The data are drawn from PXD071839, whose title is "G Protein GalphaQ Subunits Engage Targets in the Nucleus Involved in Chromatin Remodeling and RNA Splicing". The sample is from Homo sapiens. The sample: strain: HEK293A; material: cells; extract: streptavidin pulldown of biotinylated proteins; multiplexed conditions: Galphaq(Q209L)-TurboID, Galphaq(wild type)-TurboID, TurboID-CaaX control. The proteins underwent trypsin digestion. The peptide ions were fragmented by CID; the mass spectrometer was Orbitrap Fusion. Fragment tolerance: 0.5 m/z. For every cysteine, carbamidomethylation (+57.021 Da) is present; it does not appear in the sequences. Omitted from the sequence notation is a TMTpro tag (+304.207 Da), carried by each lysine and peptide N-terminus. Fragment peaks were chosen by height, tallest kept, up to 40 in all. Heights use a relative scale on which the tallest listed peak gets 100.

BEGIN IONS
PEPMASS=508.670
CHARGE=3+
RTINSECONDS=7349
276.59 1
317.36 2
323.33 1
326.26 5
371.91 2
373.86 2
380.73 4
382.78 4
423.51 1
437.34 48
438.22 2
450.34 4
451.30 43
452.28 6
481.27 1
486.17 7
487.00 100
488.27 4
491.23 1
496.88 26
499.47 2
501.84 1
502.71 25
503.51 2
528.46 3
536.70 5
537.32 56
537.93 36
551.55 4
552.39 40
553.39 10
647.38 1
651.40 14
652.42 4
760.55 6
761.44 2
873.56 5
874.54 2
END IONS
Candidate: AIGTLIVTK
Estimated confidence: 0.99
Other candidates: n/a
Backbone bonds with an ion: 5 of 8
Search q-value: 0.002
Protein: Protein-glutamine gamma-glutamyltransferase K (TGM1, P22735)
Protein positions: 522-530
Explained peaks:
y1	451.30
y2	552.39
y3	651.40
y3++	326.26
y4++	382.78
b4	647.38
b5	760.55
b5++	380.73
b6	873.56
b6++	437.34
b7++	487.00
b8++	537.32
y4-H2O++	373.86
b5-H2O++	371.91
p-H2O+++	502.71
y1 isotope	452.28
y2 isotope	553.39
y3 isotope	652.42
b5 isotope	761.44
b6 isotope	874.54